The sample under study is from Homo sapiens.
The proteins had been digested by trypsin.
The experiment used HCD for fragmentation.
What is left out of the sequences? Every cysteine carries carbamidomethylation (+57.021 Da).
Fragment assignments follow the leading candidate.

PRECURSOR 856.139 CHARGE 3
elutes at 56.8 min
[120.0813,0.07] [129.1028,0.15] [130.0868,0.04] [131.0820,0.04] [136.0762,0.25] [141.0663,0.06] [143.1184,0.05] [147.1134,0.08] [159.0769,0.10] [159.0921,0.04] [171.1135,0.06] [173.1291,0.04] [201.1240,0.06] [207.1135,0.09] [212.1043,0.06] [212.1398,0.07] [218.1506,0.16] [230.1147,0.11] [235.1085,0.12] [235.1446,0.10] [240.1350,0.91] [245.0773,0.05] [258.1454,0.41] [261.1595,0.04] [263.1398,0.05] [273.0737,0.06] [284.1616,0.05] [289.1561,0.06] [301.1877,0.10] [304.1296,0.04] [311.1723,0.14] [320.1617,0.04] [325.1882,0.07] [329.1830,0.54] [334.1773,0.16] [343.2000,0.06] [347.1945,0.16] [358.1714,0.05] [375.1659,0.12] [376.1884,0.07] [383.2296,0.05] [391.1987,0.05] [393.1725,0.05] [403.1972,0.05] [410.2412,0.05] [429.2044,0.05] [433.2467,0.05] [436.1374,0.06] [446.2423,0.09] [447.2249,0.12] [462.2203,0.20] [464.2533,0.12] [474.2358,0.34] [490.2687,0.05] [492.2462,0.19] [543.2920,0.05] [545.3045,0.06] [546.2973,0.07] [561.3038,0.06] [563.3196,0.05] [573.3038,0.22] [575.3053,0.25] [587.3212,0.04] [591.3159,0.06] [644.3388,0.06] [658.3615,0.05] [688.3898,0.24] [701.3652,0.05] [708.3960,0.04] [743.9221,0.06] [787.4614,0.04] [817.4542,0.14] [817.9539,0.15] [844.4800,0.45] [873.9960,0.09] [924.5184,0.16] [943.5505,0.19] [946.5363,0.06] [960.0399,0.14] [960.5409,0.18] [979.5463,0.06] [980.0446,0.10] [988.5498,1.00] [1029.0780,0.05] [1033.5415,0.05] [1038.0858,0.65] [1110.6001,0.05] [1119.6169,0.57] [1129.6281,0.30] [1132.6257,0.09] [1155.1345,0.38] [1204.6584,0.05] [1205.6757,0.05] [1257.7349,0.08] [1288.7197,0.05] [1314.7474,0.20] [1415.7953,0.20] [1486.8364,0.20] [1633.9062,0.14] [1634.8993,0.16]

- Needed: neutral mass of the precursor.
  Taking the proton mass 1.00728 off the m/z and then multiplying by 3 gives 2565.395 Da.

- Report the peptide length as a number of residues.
  25 residues long.

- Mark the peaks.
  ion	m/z
y(1)	147.1134
y(2)	218.1506
y(3)	347.1945
y(4)	462.2203
y(5)	575.3053
y(6)	688.3898
y(7)	787.4614
y(8)	844.4800
y(9)	943.5505
y(10)	1129.6281
y(11)	1257.7349
y(12)	1314.7474
y(13)	1415.7953
y(13)++	708.3960
y(14)	1486.8364
y(14)++	743.9221
y(15)	1633.9062
y(15)++	817.4542
y(16)++	873.9960
y(17)++	924.5184
y(18)++	960.0399
y(19)++	988.5498
y(20)++	1038.0858
y(21)++	1119.6169
y(22)++	1155.1345
y(23)++	1204.6584
b(2)	159.0769
b(3)	258.1454
b(4)	329.1830
b(5)	492.2462
b(6)	591.3159
y(1)-H2O	129.1028
y(1)-NH3	130.0868
y(2)-NH3	201.1240
y(19)-H2O++	979.5463
y(19)-NH3++	980.0446
y(20)-H2O++	1029.0780
b(2)-H2O	141.0663
b(3)-H2O	240.1350
b(4)-H2O	311.1723
b(5)-H2O	474.2358
b(6)-H2O	573.3038
b(8)-H2O	701.3652
a(2)	131.0820
a(4)	301.1877
a(5)	464.2533
a(6)	563.3196
int. VA-CO	143.1184
int. VA	171.1135
int. AY-CO	207.1135
int. GAT-H2O	212.1043
int. GAT	230.1147
int. AY	235.1085
int. YV-CO	235.1446
int. DE	245.0773
int. LF	261.1595
int. YV	263.1398
int. YVG	320.1617
int. VAY	334.1773
int. GATL	343.2000
int. AYVG	391.1987
int. VAYV	433.2467
imm(F)	120.0813
imm(Y)	136.0762
imm(W)	159.0921
y(15)++ M+1	817.9539
y(18)++ M+1	960.5409
y(15) M+1	1634.8993

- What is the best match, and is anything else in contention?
  1. GTVAYVGATLFATGKWVGVILDEAK	confident

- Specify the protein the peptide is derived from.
  Dynactin subunit 1 (DCTN1, Q14203), residues 42 to 66.

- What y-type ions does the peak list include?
  y1, y2, y3, y4, y5, y6, y7, y8, y9, y10, y11, y12, y13, y14, y15, y16, y17, y18, y19, y20, y21, y22 and y23.

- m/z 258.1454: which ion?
  What appears at m/z 258.1454 is b(3), namely the first 3 residues (GTV), charge 1+.